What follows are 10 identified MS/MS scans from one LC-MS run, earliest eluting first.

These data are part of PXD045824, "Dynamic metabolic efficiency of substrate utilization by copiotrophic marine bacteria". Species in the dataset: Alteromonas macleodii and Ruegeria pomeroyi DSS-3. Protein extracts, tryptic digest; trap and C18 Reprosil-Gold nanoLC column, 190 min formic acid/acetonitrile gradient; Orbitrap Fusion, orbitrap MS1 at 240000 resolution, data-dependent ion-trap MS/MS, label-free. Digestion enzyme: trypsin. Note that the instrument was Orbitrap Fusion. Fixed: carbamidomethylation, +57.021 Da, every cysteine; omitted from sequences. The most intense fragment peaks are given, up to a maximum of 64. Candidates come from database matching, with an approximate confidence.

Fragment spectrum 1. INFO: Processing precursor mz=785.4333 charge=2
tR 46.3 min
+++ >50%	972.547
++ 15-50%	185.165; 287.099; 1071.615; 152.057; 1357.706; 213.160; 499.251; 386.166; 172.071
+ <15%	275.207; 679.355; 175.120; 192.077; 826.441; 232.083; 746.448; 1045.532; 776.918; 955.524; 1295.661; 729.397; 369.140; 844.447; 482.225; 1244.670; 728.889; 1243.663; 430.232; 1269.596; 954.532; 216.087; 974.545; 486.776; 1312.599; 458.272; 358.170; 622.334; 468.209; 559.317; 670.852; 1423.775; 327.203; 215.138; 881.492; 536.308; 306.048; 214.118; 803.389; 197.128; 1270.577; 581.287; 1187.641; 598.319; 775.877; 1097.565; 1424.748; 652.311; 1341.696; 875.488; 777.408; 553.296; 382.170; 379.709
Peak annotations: 275.207 y2 | 746.448 y6 | 875.488 y7 | 972.547 y8 | 486.776 y8++ | 1071.615 y9 | 536.308 y9++ | 1243.663 y11 | 622.334 y11++ | 1357.706 y12 | 679.355 y12++ | 728.889 y13++ | 213.160 b2 | 327.203 b3 | 499.251 b5 | 598.319 b6 | 1295.661 b12 | 954.532 y8-H2O | 955.524 y8-NH3 | 482.225 b5-NH3 | 581.287 b6-NH3 | 185.165 a2 | 776.918 precursor-NH3++ | 172.071 internal NG | 197.128 internal VP | 214.118 internal VN | 287.099 internal NGD | 386.166 internal VNGD | 729.397 y13++ 13C | 1244.670 y11 13C
Proposed peptide: IVNGDVPESLRDKK [0.99]

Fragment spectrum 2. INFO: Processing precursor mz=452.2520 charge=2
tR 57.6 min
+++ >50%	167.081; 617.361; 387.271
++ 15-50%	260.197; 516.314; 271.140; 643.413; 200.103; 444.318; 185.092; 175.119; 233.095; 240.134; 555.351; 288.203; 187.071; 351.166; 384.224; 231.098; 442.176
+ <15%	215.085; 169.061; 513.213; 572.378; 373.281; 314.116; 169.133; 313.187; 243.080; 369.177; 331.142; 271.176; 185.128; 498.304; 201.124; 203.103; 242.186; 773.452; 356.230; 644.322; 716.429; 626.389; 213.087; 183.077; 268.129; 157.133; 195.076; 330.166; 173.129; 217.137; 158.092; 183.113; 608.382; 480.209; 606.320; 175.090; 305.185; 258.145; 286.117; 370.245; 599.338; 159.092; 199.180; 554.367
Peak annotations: 260.197 y2 | 373.281 y3 | 444.318 y4 | 572.378 y5 | 643.413 y6 | 242.186 y2-H2O | 555.351 y5-NH3 | 626.389 y6-NH3 | 243.080 b2-H2O | 314.116 b3-H2O | 442.176 b4-H2O | 513.213 b5-H2O | 233.095 a2 | 271.140 internal AQA | 313.187 internal QAI | 331.142 internal MAQ | 384.224 internal AQAI
Proposed peptide: EMAQAILK [0.99]

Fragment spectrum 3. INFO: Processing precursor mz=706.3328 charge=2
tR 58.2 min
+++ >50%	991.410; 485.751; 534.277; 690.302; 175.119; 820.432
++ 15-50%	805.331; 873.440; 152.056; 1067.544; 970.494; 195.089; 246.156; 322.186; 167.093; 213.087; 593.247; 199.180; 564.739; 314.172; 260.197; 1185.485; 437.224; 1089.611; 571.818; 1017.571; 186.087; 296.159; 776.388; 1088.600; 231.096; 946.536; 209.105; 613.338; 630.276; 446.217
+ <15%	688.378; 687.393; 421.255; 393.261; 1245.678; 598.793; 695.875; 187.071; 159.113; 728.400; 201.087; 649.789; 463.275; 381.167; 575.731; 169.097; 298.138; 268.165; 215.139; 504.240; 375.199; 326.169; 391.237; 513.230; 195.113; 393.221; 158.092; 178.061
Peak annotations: 175.119 y1 | 246.156 y2 | 375.199 y3 | 504.240 y4 | 690.302 y6 | 805.331 y7 | 991.410 y8 | 564.739 y9++ | 1185.485 y10 | 593.247 y10++ | 649.789 y11++ | 421.255 b4 | 158.092 y1-NH3 | 199.180 a2 | 393.261 a4 | 381.167 internal GHW
Proposed peptide: LIGHWDGEEEAR [0.99]

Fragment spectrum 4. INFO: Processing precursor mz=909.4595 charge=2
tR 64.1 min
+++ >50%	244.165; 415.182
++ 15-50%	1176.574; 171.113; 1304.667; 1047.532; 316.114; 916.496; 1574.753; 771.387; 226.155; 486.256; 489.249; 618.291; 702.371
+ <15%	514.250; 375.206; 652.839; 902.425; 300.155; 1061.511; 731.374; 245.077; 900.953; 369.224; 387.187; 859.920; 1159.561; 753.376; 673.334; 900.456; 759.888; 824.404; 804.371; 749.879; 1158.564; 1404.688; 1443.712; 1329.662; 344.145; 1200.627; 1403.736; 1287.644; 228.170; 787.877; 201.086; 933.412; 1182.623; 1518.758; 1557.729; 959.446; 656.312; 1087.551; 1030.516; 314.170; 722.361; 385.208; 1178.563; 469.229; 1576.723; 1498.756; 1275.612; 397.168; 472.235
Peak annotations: 244.165 y2 | 375.206 y3 | 489.249 y4 | 618.291 y5 | 731.374 y6 | 916.496 y8 | 1047.532 y9 | 1176.574 y10 | 1304.667 y11 | 652.839 y11++ | 1403.736 y12 | 702.371 y12++ | 1518.758 y13 | 759.888 y13++ | 824.404 y14++ | 859.920 y15++ | 171.113 b2 | 300.155 b3 | 415.182 b4 | 514.250 b5 | 771.387 b7 | 902.425 b8 | 959.446 b9 | 1087.551 b10 | 1200.627 b11 | 1329.662 b12 | 1443.712 b13 | 722.361 b13++ | 1574.753 b14 | 787.877 b14++ | 226.155 y2-H2O | 1158.564 y10-H2O | 1287.644 y11-NH3 | 397.168 b4-H2O | 753.376 b7-H2O | 1182.623 b11-H2O | 1557.729 b14-NH3 | 387.187 a4 | 486.256 a5 | 900.456 precursor-H2O++ | 900.953 precursor-NH3++ | 201.086 internal AE | 228.170 internal VK | 245.077 internal ED | 316.114 internal AED | 344.145 internal EDV | 1159.561 y10-H2O 13C
Proposed peptide: VAEDVKEMGKIENMPK [0.99]

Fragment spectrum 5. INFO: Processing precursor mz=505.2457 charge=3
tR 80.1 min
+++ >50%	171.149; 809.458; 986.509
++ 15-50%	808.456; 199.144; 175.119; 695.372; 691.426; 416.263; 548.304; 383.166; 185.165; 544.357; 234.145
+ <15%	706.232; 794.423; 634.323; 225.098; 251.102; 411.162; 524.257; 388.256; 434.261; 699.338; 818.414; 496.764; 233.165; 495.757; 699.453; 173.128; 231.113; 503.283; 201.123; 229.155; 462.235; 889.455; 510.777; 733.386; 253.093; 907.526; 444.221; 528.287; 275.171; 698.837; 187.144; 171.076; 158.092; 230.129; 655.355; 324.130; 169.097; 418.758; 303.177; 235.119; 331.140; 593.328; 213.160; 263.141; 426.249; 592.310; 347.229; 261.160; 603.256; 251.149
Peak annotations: 175.119 y1 | 303.177 y2 | 416.263 y3 | 544.357 y4 | 691.426 y5 | 510.777 y8++ | 592.310 y9++ | 158.092 y1-NH3 | 706.232 b6-H2O
Proposed peptide: QSDYDDVFKLQR [0.99]
Likely also present: QFVMDLGAK/2 at m/z 504.76, with 275.171 y3 | 388.256 y4 | 503.283 y5 | 634.323 y6

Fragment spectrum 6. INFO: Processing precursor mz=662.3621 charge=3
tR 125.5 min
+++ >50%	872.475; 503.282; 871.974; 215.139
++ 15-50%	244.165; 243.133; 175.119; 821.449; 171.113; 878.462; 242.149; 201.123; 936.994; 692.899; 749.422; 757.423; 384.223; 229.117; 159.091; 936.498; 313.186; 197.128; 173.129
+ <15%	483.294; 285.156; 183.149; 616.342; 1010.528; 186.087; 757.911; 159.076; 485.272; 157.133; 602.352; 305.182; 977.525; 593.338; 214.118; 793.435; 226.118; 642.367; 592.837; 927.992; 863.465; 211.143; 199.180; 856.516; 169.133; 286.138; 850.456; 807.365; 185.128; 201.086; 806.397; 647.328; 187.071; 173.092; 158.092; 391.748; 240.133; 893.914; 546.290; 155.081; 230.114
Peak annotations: 175.119 y1 | 592.837 y10++ | 642.367 y11++ | 692.899 y12++ | 757.423 y13++ | 821.449 y15++ | 871.974 y16++ | 936.498 y17++ | 243.133 b2 | 158.092 y1-NH3 | 863.465 y16-NH3++ | 927.992 y17-NH3++ | 215.139 a2 | 230.114 internal TGA | 593.338 y10++ 13C | 872.475 y16++ 13C | 936.994 y17++ 13C
Proposed peptide: IETGAETVAQLVEELRAR [0.90]
Likely also present: AVAAAVLGDGNAVEFVPTTGK/3 at m/z 663.02, with 171.113 b2 | 242.149 b3 | 305.182 y3 | 313.186 b4 | 384.223 b5 | 483.294 b6 | 503.282 y5 | 602.352 y6 | 749.422 y7 | 878.462 y8 | 977.525 y9 | 1010.528 b12

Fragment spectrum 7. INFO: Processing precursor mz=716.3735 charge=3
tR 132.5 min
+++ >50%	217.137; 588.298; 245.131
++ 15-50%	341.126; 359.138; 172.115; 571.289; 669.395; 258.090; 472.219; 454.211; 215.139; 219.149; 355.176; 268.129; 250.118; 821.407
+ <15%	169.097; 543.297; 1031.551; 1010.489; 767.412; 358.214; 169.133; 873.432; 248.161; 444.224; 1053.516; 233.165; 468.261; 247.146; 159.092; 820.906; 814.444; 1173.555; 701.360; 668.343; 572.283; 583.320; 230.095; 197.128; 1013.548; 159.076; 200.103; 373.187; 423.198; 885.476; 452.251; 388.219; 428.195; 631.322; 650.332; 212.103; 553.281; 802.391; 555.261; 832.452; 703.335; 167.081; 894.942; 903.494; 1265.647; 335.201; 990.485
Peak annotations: 215.139 y2 | 247.146 b2 | 832.452 b9 | 903.494 b10 | 1031.551 b11 | 1265.647 b13 | 197.128 y2-H2O | 571.289 y5-H2O | 668.343 y6-H2O | 767.412 y7-H2O | 373.187 b4-H2O | 543.297 b6-H2O | 701.360 b8-H2O | 814.444 b9-H2O | 885.476 b10-H2O | 1013.548 b11-H2O | 219.149 a2
Proposed peptide: VFGSVAGTLAQYAPVPCTIVP [0.90]

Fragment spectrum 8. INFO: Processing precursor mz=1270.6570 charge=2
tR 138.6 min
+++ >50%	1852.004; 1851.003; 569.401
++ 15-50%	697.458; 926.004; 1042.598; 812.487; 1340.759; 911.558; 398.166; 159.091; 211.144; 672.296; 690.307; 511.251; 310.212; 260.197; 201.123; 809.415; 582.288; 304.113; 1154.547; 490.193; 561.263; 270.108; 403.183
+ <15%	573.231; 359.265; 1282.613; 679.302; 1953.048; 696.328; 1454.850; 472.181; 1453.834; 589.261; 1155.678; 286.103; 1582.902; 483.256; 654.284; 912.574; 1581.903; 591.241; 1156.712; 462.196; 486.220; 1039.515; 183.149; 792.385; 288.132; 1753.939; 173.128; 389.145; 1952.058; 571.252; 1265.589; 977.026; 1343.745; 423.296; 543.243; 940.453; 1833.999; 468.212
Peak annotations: 260.197 y2 | 359.265 y3 | 569.401 y5 | 697.458 y7 | 812.487 y8 | 911.558 y9 | 1042.598 y10 | 1155.678 y11 | 1340.759 y13 | 1453.834 y14 | 1581.903 y15 | 1753.939 y17 | 1851.003 y18 | 926.004 y18++ | 1952.058 y19 | 201.123 b2 | 403.183 b4 | 589.261 b5 | 690.307 b6 | 571.252 b5-H2O | 672.296 b6-H2O | 173.128 a2 | 561.263 a5 | 183.149 internal PL-CO | 211.144 internal PL | 270.108 internal PGD | 286.103 internal TSD-H2O | 288.132 internal WT | 304.113 internal TSD | 310.212 internal PLV | 389.145 internal SDW | 398.166 internal PGDQ | 423.296 internal PLVL | 490.193 internal TSDW | 511.251 internal PGDQL | 582.288 internal PGDQLA | 159.091 Imm-W | 1582.902 y15 13C | 1852.004 y18 13C | 1953.048 y19 13C
Proposed peptide: VTSDWTPGDQLANLMVDGAPLVLK [0.99]

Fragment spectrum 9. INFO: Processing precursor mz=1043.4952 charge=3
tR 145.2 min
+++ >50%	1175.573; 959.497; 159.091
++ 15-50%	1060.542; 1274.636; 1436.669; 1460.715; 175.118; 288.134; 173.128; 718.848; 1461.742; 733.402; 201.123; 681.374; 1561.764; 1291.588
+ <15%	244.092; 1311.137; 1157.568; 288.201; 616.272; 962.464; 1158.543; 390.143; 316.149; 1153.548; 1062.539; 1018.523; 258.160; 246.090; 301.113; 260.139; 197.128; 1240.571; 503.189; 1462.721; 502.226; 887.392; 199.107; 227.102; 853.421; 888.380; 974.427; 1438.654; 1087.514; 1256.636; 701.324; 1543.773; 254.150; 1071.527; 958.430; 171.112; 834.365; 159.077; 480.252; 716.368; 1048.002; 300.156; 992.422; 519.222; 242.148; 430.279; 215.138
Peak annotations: 175.118 y1 | 288.201 y2 | 430.279 y4 | 733.402 y7 | 959.497 y9 | 480.252 y9++ | 1060.542 y10 | 1175.573 y11 | 1274.636 y12 | 1460.715 y13 | 1561.764 y14 | 201.123 b2 | 316.149 b3 | 834.365 b8 | 992.422 b10 | 1291.588 b13 | 716.368 y7-NH3 | 1157.568 y11-H2O | 1256.636 y12-H2O | 701.324 b7-H2O | 887.392 b9-H2O | 888.380 b9-NH3 | 974.427 b10-H2O | 1158.543 b12-H2O | 173.128 a2 | 159.077 internal AS | 171.112 internal TP-CO | 197.128 internal LT-H2O | 199.107 internal TP | 215.138 internal LT | 227.102 internal PE | 244.092 internal DQ | 260.139 internal TW-CO | 288.134 internal TW | 300.156 internal LAD | 301.113 internal DQG | 502.226 internal TWVD | 159.091 Imm-W
Proposed peptide: TVDQGFADASLADYLTWVDTPETAMAALR [0.90]

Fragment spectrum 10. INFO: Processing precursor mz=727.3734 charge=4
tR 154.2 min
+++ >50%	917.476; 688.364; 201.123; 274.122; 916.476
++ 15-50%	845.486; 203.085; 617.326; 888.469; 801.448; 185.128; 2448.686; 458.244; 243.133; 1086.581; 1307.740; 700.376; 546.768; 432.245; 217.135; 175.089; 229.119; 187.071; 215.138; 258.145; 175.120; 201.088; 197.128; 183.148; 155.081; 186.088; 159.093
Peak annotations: 432.245 y4 | 617.326 y6 | 688.364 y7 | 801.448 y8 | 916.476 y9 | 1086.581 y11 | 203.085 b2 | 274.122 b3 | 458.244 b5 | 175.089 a2 | 185.128 internal AL | 186.088 internal AN | 187.071 internal GE | 201.088 internal EA | 201.123 internal LS | 215.138 internal EI-CO | 229.119 internal DL | 243.133 internal EI | 258.145 internal LSG
Proposed peptide: AMAALLSGEIAALSTGFSEAVDLANAGEVK [0.90]